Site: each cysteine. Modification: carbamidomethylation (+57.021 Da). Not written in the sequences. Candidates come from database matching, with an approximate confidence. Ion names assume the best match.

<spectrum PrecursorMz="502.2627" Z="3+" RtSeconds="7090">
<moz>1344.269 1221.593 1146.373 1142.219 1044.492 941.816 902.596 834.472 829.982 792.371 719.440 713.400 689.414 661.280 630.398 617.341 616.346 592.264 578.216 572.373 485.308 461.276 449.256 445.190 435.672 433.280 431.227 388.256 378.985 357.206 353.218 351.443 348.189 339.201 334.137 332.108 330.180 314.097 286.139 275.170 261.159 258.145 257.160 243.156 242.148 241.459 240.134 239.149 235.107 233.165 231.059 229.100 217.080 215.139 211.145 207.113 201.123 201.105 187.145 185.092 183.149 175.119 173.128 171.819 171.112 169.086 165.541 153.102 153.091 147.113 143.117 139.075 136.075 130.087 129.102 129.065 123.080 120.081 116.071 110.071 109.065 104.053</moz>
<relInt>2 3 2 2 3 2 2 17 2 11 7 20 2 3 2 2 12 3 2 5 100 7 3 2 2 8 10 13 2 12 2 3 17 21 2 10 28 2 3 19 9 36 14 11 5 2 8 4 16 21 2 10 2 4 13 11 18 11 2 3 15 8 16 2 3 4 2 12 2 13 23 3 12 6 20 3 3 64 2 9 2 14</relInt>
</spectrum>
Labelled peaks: 147.113 -> y1; 275.170 -> y2; 388.256 -> y3; 485.308 -> y4; 243.156 -> y4(2+); 616.346 -> y5; 713.400 -> y6; 357.206 -> y6(2+); 1044.492 -> y9; 201.123 -> b2; 348.189 -> b3; 461.276 -> b4; 792.371 -> b7; 129.102 -> y1-18; 130.087 -> y1-17; 257.160 -> y2-18; 258.145 -> y2-17; 330.180 -> b3-18; 173.128 -> a2; 433.280 -> a4; 183.149 -> internal PL-28; 187.145 -> internal IT-28; 201.105 -> internal PM-28; 207.113 -> internal SF-28; 211.145 -> internal PL; 215.139 -> internal IT; 217.080 -> internal TD; 229.100 -> internal PM; 231.059 -> internal DD; 233.165 -> internal FI-28; 235.107 -> internal SF; 242.148 -> internal LQ; 261.159 -> internal FI; 314.097 -> internal TDD-18; 332.108 -> internal TDD; 339.201 -> internal PLQ; 445.190 -> internal ITDD; 104.053 -> immonium M; 120.081 -> immonium F
Peptide: ISFITDDPMPLQK
Confidence: 0.99
PTMs: none
Mass error: +1.3 ppm
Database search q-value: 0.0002
Organism: Mus musculus
Residues the ladder does not order: I1-S2, T5-D7

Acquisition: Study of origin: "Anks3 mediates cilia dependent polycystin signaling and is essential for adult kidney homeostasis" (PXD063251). Sample source (organism): Mus musculus. Digested with trypsin. The mass spectrometer was Q Exactive Plus.